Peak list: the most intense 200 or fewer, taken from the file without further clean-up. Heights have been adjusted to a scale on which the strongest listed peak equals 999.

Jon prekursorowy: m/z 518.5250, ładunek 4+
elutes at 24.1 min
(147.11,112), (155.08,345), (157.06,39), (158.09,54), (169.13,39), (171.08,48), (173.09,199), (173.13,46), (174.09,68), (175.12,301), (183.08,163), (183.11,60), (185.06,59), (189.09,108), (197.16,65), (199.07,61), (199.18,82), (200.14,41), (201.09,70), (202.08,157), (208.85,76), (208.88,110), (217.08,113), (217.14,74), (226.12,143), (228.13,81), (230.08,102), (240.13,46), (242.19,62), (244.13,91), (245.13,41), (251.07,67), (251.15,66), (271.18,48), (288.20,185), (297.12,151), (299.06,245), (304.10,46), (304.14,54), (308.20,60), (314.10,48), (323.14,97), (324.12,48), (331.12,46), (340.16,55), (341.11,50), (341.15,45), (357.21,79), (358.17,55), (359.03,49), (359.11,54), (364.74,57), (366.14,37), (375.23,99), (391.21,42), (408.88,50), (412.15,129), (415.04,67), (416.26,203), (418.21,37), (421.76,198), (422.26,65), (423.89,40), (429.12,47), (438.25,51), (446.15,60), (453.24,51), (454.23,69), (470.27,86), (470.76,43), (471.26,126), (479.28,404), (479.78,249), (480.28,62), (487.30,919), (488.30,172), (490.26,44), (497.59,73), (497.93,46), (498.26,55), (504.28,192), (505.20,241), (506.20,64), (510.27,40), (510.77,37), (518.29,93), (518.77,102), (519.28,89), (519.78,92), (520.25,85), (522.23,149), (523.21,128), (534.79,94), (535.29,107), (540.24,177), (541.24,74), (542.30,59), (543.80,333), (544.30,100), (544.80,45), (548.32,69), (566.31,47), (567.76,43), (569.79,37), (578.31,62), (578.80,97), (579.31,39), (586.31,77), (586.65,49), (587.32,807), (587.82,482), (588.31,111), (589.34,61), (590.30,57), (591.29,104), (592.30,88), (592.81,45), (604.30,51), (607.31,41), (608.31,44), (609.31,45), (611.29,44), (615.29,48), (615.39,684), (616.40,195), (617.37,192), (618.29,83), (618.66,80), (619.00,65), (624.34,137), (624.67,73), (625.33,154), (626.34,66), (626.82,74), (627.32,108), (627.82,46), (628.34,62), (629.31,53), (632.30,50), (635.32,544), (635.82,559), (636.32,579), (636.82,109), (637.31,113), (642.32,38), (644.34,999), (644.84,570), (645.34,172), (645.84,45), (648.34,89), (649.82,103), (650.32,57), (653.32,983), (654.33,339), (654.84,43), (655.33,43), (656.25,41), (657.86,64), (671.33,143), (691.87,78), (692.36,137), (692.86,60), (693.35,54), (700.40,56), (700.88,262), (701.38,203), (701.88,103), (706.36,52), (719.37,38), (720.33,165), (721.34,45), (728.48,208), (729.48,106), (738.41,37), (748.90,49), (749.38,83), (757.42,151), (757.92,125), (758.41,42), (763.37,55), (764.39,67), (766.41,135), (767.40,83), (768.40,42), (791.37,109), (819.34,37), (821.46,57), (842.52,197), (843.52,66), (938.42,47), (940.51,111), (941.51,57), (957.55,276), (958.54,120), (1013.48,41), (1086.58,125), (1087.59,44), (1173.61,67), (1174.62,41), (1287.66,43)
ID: EANDKLINSEDNLKAQIR (99%)
Chemical formula: C86H147N27O32 | Theoretical neutral mass: 2070.0705 Da | Precursor mass error: +0.2 ppm | Matched intensity: 63% | Bonds covered: 16 of 17 | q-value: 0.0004 | Protein match: Uncharacterized protein (pdam_00001018, A0A3M6T619) | Residues: 1880-1897 | Precursor neutral mass: 2070.071 Da
Assigned peaks:
158.09: y1-NH3+
173.09: a2+
174.09: NS-CO internal
175.12: y1+
183.08: b2-H2O+
189.09: SE-CO internal
199.07: SE-H2O internal
200.14: KA internal
201.09: b2+
202.08: NS internal
217.08: SE internal
228.13: IN internal
230.08: ND internal
242.19: KL internal
244.13: DK internal
271.18: y2-NH3+
288.20: y2+
297.12: b3-H2O+
308.20: y5++
331.12: NSE internal
357.21: DKL internal
358.17: NDK internal
364.74: y6++
412.15: b4-H2O+
416.26: y3+
421.76: y7++
422.26: y7++ isotope
446.15: NSED internal
470.27: y4-NH3+
470.76: y8-NH3++
471.26: NDKL internal
479.28: y8++
479.78: y8++ isotope
480.28: y8++ 2nd isotope
487.30: y4+
488.30: y4+ isotope
534.79: y9-H2O++
535.29: y9-NH3++
540.24: b5-H2O+
541.24: b5-H2O+ isotope
543.80: y9++
544.30: y9++ isotope
544.80: y9++ 2nd isotope
578.31: y10-H2O++
578.80: y10-NH3++
579.31: y10-NH3++ isotope
586.31: y15+++
586.65: y15+++ isotope
587.32: y10++
587.82: y10++ isotope
588.31: y10++ 2nd isotope
615.29: b11++
615.39: y5+
616.40: y5+ isotope
624.34: y16+++
624.67: y16+++ isotope
635.82: y11-NH3++
644.34: y11++
644.84: y11++ isotope
645.34: y11++ 2nd isotope
645.84: y11++ 3rd isotope
653.32: b6-H2O+
654.33: b6-H2O+ isotope
655.33: b6-H2O+ 2nd isotope
671.33: b6+
691.87: y12-H2O++
692.36: y12-NH3++
692.86: y12-NH3++ isotope
700.88: y12++
701.38: y12++ isotope
701.88: y12++ 2nd isotope
720.33: b13-NH3++
728.48: y6+
748.90: y13-NH3++
757.42: y13++
757.92: y13++ isotope
766.41: b7-H2O+
767.40: b7-NH3+
768.40: b7-NH3+ isotope
821.46: y14++
842.52: y7+
843.52: y7+ isotope
940.51: y8-NH3+
941.51: y8-NH3+ isotope
957.55: y8+
1086.58: y9+
1087.59: y9+ isotope
1173.61: y10+
1174.62: y10+ isotope
1287.66: y11+
Likely also present: RYAEAEAM[+15.9949]IESLR (3+, m/z 518.92): y3+ 375.23, b3+ 391.21, y4+ 504.28, b4+ 520.25, b5+ 591.29, b7+ 791.37

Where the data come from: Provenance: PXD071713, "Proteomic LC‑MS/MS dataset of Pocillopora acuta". The analysed material came from Pocillopora acuta. Enzyme: trypsin. MS/MS on Q Exactive HF, fragmentation by HCD.